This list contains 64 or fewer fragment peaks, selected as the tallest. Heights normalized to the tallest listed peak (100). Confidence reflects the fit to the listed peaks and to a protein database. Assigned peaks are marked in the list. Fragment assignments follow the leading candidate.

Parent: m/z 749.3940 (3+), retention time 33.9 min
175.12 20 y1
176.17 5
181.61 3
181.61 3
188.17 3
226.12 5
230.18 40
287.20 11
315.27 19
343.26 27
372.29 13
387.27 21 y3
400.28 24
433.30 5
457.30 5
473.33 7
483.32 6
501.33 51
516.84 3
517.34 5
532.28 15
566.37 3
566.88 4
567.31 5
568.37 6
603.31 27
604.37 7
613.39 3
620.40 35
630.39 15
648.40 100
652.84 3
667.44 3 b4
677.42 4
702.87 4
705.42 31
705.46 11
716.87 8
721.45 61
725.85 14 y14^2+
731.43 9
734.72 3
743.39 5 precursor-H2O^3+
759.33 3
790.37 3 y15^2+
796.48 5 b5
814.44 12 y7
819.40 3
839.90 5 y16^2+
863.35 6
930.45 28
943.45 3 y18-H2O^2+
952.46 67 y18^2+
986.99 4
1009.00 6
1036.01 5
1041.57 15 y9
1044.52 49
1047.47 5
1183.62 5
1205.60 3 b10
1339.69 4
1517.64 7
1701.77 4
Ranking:
  [TMT6plex]-LPQVEGTGGDVQPSQDLVR and a sodium ion in place of a proton (+21.982 Da), position not fixed by the fragments: about even

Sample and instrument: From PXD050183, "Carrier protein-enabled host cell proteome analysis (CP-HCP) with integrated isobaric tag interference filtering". Organism of origin: Escherichia coli. Conditions of this sample: strain: DH5-alpha; material: cell lysate digest; medium: LB broth. Digestion was done with trypsin. These are HCD spectra acquired on Orbitrap Fusion.